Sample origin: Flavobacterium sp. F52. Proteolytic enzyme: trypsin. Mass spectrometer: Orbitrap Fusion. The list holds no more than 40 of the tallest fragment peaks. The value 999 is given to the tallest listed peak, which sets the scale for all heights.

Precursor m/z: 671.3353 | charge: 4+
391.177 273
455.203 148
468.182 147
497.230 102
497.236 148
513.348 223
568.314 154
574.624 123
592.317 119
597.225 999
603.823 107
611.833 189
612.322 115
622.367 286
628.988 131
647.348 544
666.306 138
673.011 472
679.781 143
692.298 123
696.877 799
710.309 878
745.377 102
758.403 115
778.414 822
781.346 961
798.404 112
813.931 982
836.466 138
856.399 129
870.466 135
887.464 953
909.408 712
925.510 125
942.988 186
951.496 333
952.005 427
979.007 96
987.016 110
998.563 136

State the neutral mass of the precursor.
2681.312 Da, i.e. (m/z − 1.00728) × 4.

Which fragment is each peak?
y4 (513.348), y8 (998.563), y9(2+) (568.314), y10(2+) (611.833), y11(2+) (647.348), y12(2+) (696.877), y13(2+) (778.414), y14(2+) (813.931), y15(2+) (887.464), y16(2+) (951.496), y17(2+) (987.016), b4 (468.182), b5 (597.225), b6 (710.309), b7 (781.346), b7(2+) (391.177), b8 (909.408), b8(2+) (455.203), y16-NH3(2+) (942.988), b6-H2O (692.298), y16(2+) 13C (952.005)

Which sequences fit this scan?
HSNEELAQFAYVASHDLQEPLRK [high, 99%]

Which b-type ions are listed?
b4, b5, b6, b7 and b8.

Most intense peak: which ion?
m/z 597.225 represents b5, namely the first 5 residues (HSNEE), charge 1+.

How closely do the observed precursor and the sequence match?
With a calculated m/z of 671.3372, the error comes to -2.9 ppm.

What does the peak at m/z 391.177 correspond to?
m/z 391.177, ion b7(2+), the first 7 residues (HSNEELA), charge 2+.